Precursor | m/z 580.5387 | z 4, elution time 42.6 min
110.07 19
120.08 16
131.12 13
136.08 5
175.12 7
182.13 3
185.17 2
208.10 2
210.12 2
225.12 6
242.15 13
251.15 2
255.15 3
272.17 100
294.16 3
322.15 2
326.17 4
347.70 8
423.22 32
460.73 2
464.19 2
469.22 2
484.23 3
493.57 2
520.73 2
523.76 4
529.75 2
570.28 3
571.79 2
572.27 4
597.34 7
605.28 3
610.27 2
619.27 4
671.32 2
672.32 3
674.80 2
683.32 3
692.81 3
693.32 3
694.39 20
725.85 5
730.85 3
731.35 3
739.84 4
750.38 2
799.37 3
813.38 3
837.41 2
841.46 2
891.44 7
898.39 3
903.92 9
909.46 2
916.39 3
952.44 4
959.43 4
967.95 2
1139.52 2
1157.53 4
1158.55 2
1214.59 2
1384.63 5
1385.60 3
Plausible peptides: {"LQYYHEHSVPSHFPPLDPR": "confident, 99%"}
Formula: C108H151N29O29
Calculated mass: 2318.1232 Da
Precursor mass error: +1.1 ppm
Intensity explained: 68%
Bonds covered: 8 of 18
Protein: Arylsulfatase B (Arsb, P50429)
Protein's organism: Mus musculus
Neutral mass: 2318.126 Da
Peak labels: y2 = 272.17, int PPLD = 423.22, y6 = 694.39, imm(H) = 110.07, imm(F) = 120.08, b2 = 242.15, y6^2 = 347.70, y1 = 175.12, y5 = 597.34, b2-NH3 = 225.12, imm(Y) = 136.08, b12^2 = 739.84, int PLD = 326.17, b9 = 1157.53, b12-H2O^2 13C = 731.35, y2-NH3 = 255.15, b13^2 = 813.38, b12-H2O^2 = 730.85, int PSHF = 469.22, b12^3 = 493.57, y7 = 841.46, b9-H2O = 1139.52, b11^2 = 671.32, b8-H2O^2 = 520.73, int YYH = 464.19, int PSH = 322.15

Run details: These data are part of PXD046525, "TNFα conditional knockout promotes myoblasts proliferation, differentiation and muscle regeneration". The biological material was derived from Mus musculus. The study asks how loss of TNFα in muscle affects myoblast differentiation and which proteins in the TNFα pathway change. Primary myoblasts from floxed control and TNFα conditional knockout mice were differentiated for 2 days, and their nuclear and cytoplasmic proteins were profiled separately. Recorded for this sample: material: primary myoblasts; genotype: floxed control (Tnf flox); time: 2 days differentiation; extract: cytoplasmic protein fraction. The digest was prepared with trypsin. Run on Orbitrap Exploris 480, fragmented with HCD.